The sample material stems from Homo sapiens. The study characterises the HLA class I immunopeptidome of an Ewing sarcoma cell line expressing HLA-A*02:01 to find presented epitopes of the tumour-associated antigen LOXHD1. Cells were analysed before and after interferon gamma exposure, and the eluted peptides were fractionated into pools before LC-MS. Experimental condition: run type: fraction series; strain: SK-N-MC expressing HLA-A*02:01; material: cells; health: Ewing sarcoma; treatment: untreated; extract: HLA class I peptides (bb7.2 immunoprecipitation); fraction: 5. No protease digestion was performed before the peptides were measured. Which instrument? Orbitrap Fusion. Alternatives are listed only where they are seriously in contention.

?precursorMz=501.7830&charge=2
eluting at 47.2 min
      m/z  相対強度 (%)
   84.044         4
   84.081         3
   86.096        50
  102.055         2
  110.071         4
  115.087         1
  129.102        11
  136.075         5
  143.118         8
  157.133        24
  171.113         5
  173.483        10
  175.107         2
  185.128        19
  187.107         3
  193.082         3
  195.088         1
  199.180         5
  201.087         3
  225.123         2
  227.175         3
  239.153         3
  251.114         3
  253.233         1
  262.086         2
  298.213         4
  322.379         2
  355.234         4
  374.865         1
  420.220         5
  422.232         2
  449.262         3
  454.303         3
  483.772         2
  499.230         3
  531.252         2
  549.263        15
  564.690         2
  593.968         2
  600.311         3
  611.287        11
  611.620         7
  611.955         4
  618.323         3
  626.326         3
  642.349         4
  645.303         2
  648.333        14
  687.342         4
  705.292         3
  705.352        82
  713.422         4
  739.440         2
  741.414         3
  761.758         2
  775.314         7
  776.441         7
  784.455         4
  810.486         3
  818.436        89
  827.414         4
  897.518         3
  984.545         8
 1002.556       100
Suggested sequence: ALLGVERASS
P(correct): 99%
Molecular formula: C42H75N13O15
Calculated mass: 1001.5506 Da
Precursor error: +0.9 ppm
Cleavages seen: 8 of 9
From protein: Lymphocyte antigen 6E (LY6E, Q16553)
Location: 11-20
Observed mass: 1001.551 Da
Residues the ladder does not order: A1-L2
Fragment assignments:
* 193.082 = y2+
* 420.220 = y4+
* 549.263 = y5+
* 648.333 = y6+
* 705.352 = y7+
* 818.436 = y8+
* 185.128 = b2+
* 298.213 = b3+
* 355.234 = b4+
* 454.303 = b5+
* 739.440 = b7+
* 810.486 = b8+
* 897.518 = b9+
* 449.262 = b9++
* 531.252 = y5-H2O+
* 687.342 = y7-H2O+
* 157.133 = a2+
* 1002.556 = prec+
* 143.118 = internal LG-CO
* 171.113 = internal LG
* 199.180 = internal LL-CO
* 227.175 = internal LL
* 84.044 = immonium E-H2O
* 86.096 = immonium L/I
* 102.055 = immonium E